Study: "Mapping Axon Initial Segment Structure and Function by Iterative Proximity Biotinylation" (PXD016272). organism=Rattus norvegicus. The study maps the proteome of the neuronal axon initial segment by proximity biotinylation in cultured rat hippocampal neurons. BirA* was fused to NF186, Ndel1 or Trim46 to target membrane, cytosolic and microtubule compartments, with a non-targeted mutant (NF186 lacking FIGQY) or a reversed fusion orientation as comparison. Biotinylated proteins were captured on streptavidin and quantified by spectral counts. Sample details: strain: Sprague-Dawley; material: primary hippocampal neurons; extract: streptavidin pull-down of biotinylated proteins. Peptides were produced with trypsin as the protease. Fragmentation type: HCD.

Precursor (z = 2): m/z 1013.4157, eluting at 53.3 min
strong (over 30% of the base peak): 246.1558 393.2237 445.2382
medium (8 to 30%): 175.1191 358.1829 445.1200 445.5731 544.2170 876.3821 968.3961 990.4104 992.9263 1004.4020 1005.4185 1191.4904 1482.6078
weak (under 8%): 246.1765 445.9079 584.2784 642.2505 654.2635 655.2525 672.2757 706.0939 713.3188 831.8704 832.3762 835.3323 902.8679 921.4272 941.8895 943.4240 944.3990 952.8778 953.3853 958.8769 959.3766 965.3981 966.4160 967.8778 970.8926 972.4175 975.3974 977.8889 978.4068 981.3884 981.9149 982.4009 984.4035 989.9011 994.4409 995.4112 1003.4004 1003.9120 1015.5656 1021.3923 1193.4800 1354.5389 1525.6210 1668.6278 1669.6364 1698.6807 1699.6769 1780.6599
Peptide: SGGRPEEYEGEYQC[Trioxidation]FAR [0.90]
Mods: trioxidation on C14; Calculated monoisotopic mass: 2024.8170 Da; Precursor error: -0.1 ppm; Matched intensity: 55%; Cleavages seen: 11 of 16; Protein: Neurofascin (Nfasc, P97685); Protein positions: 105-121; Precursor neutral mass: 2024.817 Da; Residues whose order the peaks leave open: S1-R4, P5-E6, G10-E11
Assigned peaks:
175.1191,y1
246.1558,y2
393.2237,y3
544.2170,y4
672.2757,y5
835.3323,y6
1021.3923,y8
1668.6278,y13
358.1829,b4
584.2784,b6
713.3188,b7
876.3821,b8
1005.4185,b9
1191.4904,b11
1354.5389,b12
1482.6078,b13
1780.6599,b15
655.2525,y5-17
1003.4004,y8-18
1004.4020,prec-18^2
1669.6364,y13 isotope